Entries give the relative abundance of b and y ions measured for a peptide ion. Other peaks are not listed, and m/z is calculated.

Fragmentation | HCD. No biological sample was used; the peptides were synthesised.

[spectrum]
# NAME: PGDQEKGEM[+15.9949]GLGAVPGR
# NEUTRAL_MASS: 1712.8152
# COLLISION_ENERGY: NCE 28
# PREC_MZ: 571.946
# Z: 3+
#mass,relative abundance,label
155.0815,0.075,b2
165.1002,0.011,y3^2+
175.1190,0.024,y1
232.1404,0.010,y2
270.1085,0.080,b3
329.1932,0.320,y3
398.1670,0.058,b4
421.1880,0.029,b8^2+
428.2616,0.127,y4
437.2342,0.039,y9^2+
494.7057,0.093,b9^2+
499.2987,0.143,y5
523.2164,0.094,b10^2+
527.2096,0.090,b5
556.3202,1.000,y6
579.7584,0.232,b11^2+
594.3137,0.059,y12^2+
608.2692,0.058,b12^2+
643.7877,0.084,b13^2+
655.3046,0.042,b6
658.8350,0.046,y13^2+
669.4042,0.073,y7
693.3219,0.060,b14^2+
712.3260,0.022,b7
722.8643,0.047,y14^2+
726.4257,0.132,y8
780.3777,0.105,y15^2+
808.8885,0.295,y16^2+
841.3687,0.040,b8
873.4611,0.021,y9
988.4041,0.020,b9
1045.4255,0.017,b10

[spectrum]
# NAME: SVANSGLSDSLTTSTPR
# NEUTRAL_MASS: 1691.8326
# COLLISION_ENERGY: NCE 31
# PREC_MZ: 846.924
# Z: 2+
#mass,relative abundance,label
175.1190,0.016,y1
187.1077,0.308,b2
258.1448,0.123,b3
272.1717,0.232,y2
372.1878,0.068,b4
373.2194,0.091,y3
459.2198,0.063,b5
460.2514,0.114,y4
516.2413,0.014,b6
561.2991,0.194,y5
662.3468,0.292,y6
753.8734,0.018,y15^2+
775.4308,0.136,y7
862.4629,0.329,y8
977.4898,0.354,y9
1064.5219,1.000,y10
1177.6060,0.193,y11
1234.6273,0.427,y12
1321.6594,0.290,y13
1435.7023,0.119,y14
1506.7395,0.091,y15

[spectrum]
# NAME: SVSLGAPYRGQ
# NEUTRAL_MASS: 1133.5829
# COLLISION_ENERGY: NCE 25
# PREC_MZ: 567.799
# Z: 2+
#mass,relative abundance,label
147.0764,0.149,y1
187.1077,0.231,b2
274.1397,0.193,b3
310.6612,0.019,y5^2+
387.2238,0.026,b4
431.2325,0.039,y8^2+
474.7485,0.101,y9^2+
515.2824,0.045,b6
524.2827,0.020,y10^2+
620.3151,0.864,y5
691.3522,0.201,y6
748.3737,1.000,y7
861.4577,0.164,y8
948.4897,0.498,y9
988.5211,0.041,b10

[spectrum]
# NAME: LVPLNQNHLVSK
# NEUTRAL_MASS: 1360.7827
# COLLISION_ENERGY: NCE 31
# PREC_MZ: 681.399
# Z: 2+
#mass,relative abundance,label
147.1128,0.040,y1
213.1598,0.077,b2
234.1448,0.169,y2
310.2125,0.010,b3
333.2133,0.067,y3
446.2973,0.033,y4
458.7536,0.023,b8^2+
470.2540,0.077,y8^2+
526.7960,0.073,y9^2+
575.3224,1.000,y10^2+
583.3562,0.040,y5
624.8566,0.029,y11^2+
697.3992,0.047,y6
825.4577,0.043,y7
916.4999,0.138,b8
939.5007,0.181,y8
1029.5840,0.006,b9
1052.5847,0.054,y9
1128.6523,0.007,b10
1149.6375,0.230,y10

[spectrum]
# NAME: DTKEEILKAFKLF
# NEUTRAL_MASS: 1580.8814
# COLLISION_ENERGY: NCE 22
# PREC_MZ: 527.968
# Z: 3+
#mass,relative abundance,label
166.0863,0.770,y1
217.0819,0.293,b2
279.1703,0.385,y2
377.2365,0.207,y6^2+
433.7786,0.180,y7^2+
514.7848,0.149,b9^2+
554.3337,0.124,y4
554.8419,0.091,y9^2+
603.2620,0.195,b5
619.3632,0.424,y10^2+
625.3708,0.490,y5
652.3665,0.766,b11^2+
683.4106,0.780,y11^2+
708.9085,1.000,b12^2+
716.3461,0.324,b6
753.4658,0.145,y6
829.4302,0.258,b7